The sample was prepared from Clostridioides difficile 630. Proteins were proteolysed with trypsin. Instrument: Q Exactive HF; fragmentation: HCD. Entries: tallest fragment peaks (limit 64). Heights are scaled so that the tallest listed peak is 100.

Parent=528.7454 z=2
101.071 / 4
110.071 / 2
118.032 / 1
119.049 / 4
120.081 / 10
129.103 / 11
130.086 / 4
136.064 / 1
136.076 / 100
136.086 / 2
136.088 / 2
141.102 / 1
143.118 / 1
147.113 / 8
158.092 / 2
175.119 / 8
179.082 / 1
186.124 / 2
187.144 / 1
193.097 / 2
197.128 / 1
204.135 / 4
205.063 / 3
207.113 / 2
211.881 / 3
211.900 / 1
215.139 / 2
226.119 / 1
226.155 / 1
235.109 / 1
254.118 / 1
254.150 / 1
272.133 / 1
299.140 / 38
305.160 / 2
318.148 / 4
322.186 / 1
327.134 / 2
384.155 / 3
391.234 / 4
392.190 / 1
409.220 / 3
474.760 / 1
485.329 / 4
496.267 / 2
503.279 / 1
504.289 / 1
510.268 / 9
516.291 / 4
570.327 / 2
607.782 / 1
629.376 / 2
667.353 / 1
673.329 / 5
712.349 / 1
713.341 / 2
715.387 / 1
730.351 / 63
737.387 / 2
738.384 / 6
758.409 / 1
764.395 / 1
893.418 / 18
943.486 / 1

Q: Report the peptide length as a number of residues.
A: The peptide is 8 residues long.

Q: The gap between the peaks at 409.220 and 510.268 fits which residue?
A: The residue mass of threonine (T) is 101.048, which matches the gap of 101.048.

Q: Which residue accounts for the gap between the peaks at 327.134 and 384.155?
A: Gap 57.021: glycine (G), residue mass 57.021.

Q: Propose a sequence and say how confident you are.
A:
  YYGYTSFR, 0.99

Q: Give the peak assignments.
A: imm. F = 120.081; imm. Y = 136.076; y1-NH3 = 158.092; y1 = 175.119; SF-CO internal = 207.113; SF internal = 235.109; a2 = 299.140; y2-NH3 = 305.160; y2 = 322.186; b2 = 327.134; b3 = 384.155; y3-NH3 = 392.190; y3 = 409.220; y4 = 510.268; y5 = 673.329; y6-H2O = 712.349; y6 = 730.351; y7 = 893.418

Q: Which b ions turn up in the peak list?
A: b2 and b3.

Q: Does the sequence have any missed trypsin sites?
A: No, none.

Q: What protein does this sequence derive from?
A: DNA helicase RecQ (recQ, Q186Q8), residues 12 to 19.